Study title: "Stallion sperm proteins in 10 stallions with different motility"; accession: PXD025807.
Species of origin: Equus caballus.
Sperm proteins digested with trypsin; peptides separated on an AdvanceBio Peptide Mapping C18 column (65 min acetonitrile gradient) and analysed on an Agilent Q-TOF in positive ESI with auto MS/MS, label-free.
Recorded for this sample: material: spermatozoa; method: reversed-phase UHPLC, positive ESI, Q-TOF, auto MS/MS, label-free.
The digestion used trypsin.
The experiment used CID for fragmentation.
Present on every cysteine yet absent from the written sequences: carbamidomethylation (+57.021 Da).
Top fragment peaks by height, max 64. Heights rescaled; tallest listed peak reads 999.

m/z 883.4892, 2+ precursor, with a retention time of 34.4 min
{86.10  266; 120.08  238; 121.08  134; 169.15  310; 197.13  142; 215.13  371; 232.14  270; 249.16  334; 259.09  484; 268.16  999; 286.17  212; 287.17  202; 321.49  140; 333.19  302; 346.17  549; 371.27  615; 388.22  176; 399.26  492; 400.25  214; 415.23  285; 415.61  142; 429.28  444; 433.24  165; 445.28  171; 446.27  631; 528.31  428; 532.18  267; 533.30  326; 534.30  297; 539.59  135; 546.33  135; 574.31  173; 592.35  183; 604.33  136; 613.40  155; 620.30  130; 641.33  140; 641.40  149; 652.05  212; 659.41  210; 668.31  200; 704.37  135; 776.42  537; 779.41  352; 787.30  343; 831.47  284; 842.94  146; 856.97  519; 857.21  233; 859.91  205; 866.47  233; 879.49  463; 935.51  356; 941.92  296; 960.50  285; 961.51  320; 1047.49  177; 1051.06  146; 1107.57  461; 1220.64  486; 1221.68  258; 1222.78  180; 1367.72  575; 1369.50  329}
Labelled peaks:
y2 232.14
y3 333.19
y4 446.27
y5 533.30
y6 604.33
y8 831.47
y9 960.50
y10 1107.57
y11 1220.64
y12 1367.72
y14 2+ 776.42
b2 215.13
b3 286.17
b4 399.26
b5 546.33
b6 659.41
b8 935.51
b2-H2O 197.13
b3-H2O 268.16
b5-H2O 528.31
b6-H2O 641.40
internal TAIF 433.24
internal AIFL 445.28
imm. L/I 86.10
imm. F 120.08
y9 13C 961.51
Ranking:
  LTAIFLFENLASLTGR (90%)
Chemical formula: C82H132N20O23
Precursor error: -7.7 ppm
Intensity explained: 47%
Source protein: Maestro heat like repeat family member 2B (MROH2B, F7AX38)